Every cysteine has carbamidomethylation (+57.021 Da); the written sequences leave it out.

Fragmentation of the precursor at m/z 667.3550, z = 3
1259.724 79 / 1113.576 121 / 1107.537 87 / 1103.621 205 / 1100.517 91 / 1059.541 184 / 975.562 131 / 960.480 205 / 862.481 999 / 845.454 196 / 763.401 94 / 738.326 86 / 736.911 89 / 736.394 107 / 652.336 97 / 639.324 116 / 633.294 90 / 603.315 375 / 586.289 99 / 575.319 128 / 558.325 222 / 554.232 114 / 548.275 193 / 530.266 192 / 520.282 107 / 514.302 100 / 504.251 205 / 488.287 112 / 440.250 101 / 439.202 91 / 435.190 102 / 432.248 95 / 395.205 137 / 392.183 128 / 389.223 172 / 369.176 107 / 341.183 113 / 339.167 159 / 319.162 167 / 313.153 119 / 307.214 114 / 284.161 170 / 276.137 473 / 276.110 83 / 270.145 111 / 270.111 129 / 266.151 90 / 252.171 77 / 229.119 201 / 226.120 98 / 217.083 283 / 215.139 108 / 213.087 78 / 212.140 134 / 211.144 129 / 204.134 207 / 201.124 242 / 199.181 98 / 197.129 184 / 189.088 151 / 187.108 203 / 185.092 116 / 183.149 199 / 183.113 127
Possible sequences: {"SASPVSPDGVQIPLKEYGR": "fairly high"}
Chemical formula: C88H142N24O29
Theoretical neutral mass: 1999.0375 Da
Mass error: +2.9 ppm
Matched intensity: 25%
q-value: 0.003
Organism: Homo sapiens
Peak identities: internal-SPV-H2O 266.151, internal-PDG 270.111, internal-SPV 284.161, internal-PDGV 369.176, y3 395.205, y8++ 488.287, y5 652.336, y13++ 736.394, y7-NH3 845.454, y7 862.481, y8 975.562, y9 1103.621, y11 1259.724

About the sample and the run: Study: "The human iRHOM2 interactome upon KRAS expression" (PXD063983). Organism: Homo sapiens. Sample details: material: cells (anti-HA immunoprecipitate); genotype: HA-iRhom2 wild type; treatment: KRAS G12V expression; medium: DMEM high glucose with 10% FBS; extract: anti-HA pull-down, on-bead tryptic digest. Digestion of the proteins employed trypsin. Precursors were fragmented using HCD; instrument: Q Exactive.